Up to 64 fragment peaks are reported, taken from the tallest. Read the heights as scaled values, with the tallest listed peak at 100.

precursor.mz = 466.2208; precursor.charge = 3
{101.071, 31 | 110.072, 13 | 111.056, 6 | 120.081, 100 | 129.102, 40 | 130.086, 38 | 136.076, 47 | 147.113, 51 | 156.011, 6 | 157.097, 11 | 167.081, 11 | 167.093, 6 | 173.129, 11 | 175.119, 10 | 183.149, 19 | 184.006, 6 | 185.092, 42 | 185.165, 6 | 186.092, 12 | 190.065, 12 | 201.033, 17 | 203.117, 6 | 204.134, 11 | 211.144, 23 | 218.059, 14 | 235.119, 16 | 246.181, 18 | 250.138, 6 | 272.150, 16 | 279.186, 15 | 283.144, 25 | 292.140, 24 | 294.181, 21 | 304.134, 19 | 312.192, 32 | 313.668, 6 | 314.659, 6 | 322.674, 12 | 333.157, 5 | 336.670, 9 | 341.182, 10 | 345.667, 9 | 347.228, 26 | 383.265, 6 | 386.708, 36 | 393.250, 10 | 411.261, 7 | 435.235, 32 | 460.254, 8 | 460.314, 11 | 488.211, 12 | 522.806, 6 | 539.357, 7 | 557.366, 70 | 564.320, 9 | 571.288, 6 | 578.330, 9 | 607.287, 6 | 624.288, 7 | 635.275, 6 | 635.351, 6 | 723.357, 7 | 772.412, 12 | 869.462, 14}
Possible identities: {"GC[Carbamidomethyl]FYPH[Carbamidomethyl]AFNVK": "60%"}
Measured neutral mass: 1395.641 Da
Interpreted peaks: [(110.072, "imm H"), (120.081, "imm F"), (129.102, "y1-H2O"), (130.086, "y1-NH3"), (136.076, "imm Y"), (147.113, "y1"), (190.065, "a2"), (218.059, "b2"), (246.181, "y2"), (333.157, "int(AFN)"), (386.708, "y6 2+"), (435.235, "y7 2+"), (578.330, "y5"), (624.288, "int(PH[Carbamidomethyl]AFN)"), (723.357, "int(PH[Carbamidomethyl]AFNV)"), (772.412, "y6"), (869.462, "y7")]

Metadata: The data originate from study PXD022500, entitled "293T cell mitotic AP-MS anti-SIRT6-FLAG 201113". The sample under study is from Homo sapiens. Experimental condition: strain: HEK293T; material: cells; treatment: paclitaxel (mitotic arrest); time: mitosis; medium: DMEM with 10% fetal bovine serum; extract: anti-FLAG immunoprecipitation, in-gel digest. enzyme=trypsin. The instrument was Q Exactive HF, and the fragmentation method was HCD.